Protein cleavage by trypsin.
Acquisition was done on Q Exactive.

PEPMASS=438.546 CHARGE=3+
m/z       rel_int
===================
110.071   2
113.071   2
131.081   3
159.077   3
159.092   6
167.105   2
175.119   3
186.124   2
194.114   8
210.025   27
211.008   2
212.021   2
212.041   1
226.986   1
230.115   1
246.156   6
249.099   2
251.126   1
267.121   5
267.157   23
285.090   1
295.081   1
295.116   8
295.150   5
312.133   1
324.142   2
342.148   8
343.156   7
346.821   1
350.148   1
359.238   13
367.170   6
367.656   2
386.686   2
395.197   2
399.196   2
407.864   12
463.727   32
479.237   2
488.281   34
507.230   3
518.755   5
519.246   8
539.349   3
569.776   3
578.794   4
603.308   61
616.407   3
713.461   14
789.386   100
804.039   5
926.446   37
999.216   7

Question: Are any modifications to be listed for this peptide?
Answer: No, none.

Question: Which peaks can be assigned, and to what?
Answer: y1 = 175.119, y2 = 246.156, y3 = 359.238, y4 = 488.281, y5 = 603.308, y6 = 789.386, y6(2+) = 395.197, y7 = 926.446, y7(2+) = 463.727, b2 = 159.077, y6-NH3(2+) = 386.686, y8-H2O(2+) = 518.755, y8-NH3(2+) = 519.246, b5-H2O = 507.230, a2 = 131.081, internal-TQ = 230.115, internal-TQH = 367.170, Imm-H = 110.071, Imm-W = 159.092

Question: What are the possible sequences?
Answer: GTTQHWDELAR
Estimated confidence: 99%

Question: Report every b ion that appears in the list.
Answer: b2.

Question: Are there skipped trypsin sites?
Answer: Missed sites: 0.